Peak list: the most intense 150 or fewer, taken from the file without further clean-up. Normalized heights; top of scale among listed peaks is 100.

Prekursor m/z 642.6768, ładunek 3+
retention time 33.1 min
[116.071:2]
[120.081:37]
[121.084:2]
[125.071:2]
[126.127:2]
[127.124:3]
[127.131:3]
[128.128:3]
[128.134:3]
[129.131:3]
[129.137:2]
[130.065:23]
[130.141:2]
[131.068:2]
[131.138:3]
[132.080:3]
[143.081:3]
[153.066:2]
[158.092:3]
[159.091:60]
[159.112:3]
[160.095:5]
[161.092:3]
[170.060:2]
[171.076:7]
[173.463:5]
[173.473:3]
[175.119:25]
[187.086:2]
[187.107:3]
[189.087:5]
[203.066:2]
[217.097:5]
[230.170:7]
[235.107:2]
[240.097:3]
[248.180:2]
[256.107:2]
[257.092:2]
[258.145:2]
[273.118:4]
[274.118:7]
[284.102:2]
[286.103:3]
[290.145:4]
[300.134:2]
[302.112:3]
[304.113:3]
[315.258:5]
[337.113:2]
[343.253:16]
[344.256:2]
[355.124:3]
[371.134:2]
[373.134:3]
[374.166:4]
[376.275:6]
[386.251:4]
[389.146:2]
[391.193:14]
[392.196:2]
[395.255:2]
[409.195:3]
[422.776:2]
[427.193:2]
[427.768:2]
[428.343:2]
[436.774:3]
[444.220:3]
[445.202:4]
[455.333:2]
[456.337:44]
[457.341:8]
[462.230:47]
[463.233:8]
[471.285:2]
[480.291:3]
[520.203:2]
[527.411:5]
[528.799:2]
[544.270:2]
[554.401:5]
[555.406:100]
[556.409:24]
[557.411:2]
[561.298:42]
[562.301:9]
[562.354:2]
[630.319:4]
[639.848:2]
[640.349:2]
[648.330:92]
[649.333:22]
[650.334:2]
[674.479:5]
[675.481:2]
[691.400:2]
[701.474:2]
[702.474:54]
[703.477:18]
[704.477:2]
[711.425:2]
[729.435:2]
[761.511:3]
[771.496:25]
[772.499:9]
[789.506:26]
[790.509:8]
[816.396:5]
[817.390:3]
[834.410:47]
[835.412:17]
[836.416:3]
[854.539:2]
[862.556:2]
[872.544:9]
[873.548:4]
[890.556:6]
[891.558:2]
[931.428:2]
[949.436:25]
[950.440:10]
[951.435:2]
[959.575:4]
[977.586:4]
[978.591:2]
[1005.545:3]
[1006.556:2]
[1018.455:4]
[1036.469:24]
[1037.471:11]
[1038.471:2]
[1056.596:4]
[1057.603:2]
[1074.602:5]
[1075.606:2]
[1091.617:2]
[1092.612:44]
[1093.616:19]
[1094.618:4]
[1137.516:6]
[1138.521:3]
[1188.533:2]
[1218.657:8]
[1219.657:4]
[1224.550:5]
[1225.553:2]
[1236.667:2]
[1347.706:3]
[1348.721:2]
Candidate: (tmt)-ILVFSTSDWSVATDR
Match confidence: almost certain
Modifications: a TMT 6/10/11-plex tag on the N-terminus; Chemical formula: C84[13C]4H137N20[15N]O27; Theoretical neutral mass: 1925.0097 Da; Matched intensity: 88%; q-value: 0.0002; Source protein: Putative actin cortical patch component protein (CTHT_0046070, G0S9J1); Position in protein: 519-533; Taxon: Chaetomium thermophilum; Order taken from the database: none
Identified fragments:
mz,ion
120.081,immonium F
121.084,immonium F isotope
126.127,reporter ion
127.124,reporter ion
127.131,reporter ion
128.128,reporter ion
128.134,reporter ion
129.131,reporter ion
129.137,reporter ion
130.141,reporter ion
131.138,reporter ion
158.092,y1-NH3
159.091,immonium W
159.112,internal-SV-CO
160.095,immonium W isotope
161.092,internal-ST-CO
171.076,internal-ST-H2O
175.119,y1
187.107,internal-SV
189.087,internal-ST
203.066,internal-SD
217.097,internal-FS-H2O
230.170,tag ion
235.107,internal-FS
256.107,internal-WS-H2O
258.145,internal-SVA
273.118,y2-NH3
274.118,internal-WS
286.103,internal-TSD-H2O
290.145,y2
302.112,internal-DW
304.113,internal-TSD
315.258,a1
343.253,b1
344.256,b1 isotope
371.134,internal-SDW-H2O
374.166,y3-NH3
389.146,internal-SDW
391.193,y3
392.196,y3 isotope
409.195,y7-NH3^2
428.343,a2
444.220,y4-H2O
445.202,y4-NH3
456.337,b2
457.341,b2 isotope
462.230,y4
463.233,y4 isotope
527.411,a3
544.270,y5-NH3
555.406,b3
556.409,b3 isotope
557.411,b3 2nd isotope
561.298,y5
562.301,y5 isotope
630.319,y6-H2O
648.330,y6
649.333,y6 isotope
650.334,y6 2nd isotope
674.479,a4
675.481,a4 isotope
702.474,b4
703.477,b4 isotope
704.477,b4 2nd isotope
761.511,a5
771.496,b5-H2O
772.499,b5-H2O isotope
789.506,b5
790.509,b5 isotope
816.396,y7-H2O
834.410,y7
835.412,y7 isotope
836.416,y7 2nd isotope
862.556,a6
872.544,b6-H2O
873.548,b6-H2O isotope
890.556,b6
891.558,b6 isotope
931.428,y8-H2O
949.436,y8
950.440,y8 isotope
951.435,y8 2nd isotope
959.575,b7-H2O
977.586,b7
978.591,b7 isotope
1018.455,y9-H2O
1036.469,y9
1037.471,y9 isotope
1038.471,y9 2nd isotope
1074.602,b8-H2O
1075.606,b8-H2O isotope
1092.612,b8
1093.616,b8 isotope
1094.618,b8 2nd isotope
1137.516,y10
1138.521,y10 isotope
1224.550,y11
1225.553,y11 isotope
1347.706,b10-H2O

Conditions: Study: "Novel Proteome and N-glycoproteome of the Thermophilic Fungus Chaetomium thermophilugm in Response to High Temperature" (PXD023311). Sample origin: Thermochaetoides thermophila. Experimental condition: strain: CGMCC 3.17990; material: mycelium; medium: CCM medium; time: 3 days growth; temperature: 30, 50 and 55 °C mixed in one TMT set; fraction: 15. Digestion: trypsin. Spectra from Q Exactive Plus, fragmentation method HCD.